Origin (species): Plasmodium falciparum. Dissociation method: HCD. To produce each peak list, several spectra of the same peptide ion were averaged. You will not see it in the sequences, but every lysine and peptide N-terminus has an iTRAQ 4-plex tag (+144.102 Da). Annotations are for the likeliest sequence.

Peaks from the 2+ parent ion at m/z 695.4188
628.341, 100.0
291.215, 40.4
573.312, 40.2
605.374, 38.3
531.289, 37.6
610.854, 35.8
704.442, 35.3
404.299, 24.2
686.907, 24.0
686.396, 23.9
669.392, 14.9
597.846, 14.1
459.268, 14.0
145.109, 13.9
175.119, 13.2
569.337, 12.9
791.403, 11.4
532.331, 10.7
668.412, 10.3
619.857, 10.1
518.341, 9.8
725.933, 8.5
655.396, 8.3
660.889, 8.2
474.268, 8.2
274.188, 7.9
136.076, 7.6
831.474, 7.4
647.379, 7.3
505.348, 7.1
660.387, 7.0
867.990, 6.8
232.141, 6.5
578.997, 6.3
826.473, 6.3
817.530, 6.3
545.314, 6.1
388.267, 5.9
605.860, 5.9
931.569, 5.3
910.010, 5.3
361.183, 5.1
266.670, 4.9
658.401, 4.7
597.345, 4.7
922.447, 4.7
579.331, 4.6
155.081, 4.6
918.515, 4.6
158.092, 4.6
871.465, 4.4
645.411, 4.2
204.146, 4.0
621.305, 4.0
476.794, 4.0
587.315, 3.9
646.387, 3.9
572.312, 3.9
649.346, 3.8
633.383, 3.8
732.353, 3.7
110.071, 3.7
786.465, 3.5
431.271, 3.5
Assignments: y1 +K (291.215), y2 +L (404.299), y3 +N (518.341), y4 +S (605.374), y5 +V (704.442), y6 +I (817.530), y7 +N (931.569), b1 +S (232.141), b3 +IN (459.268), b4 +N (573.312), b5 +I (686.396), y1-NH3 (274.188), a1 (204.146), a3 (431.271), a4 (545.314), a5 (658.401), prec-NH3 2+ (686.907), whole tag (145.109)
Best candidate: SINNIVSNLK
Confidence: 0.99
Modifications: only the fixed ones; Theoretical neutral mass: 1388.8231 Da; Share of listed intensity explained: 40%; Cleavages seen: 8 of 9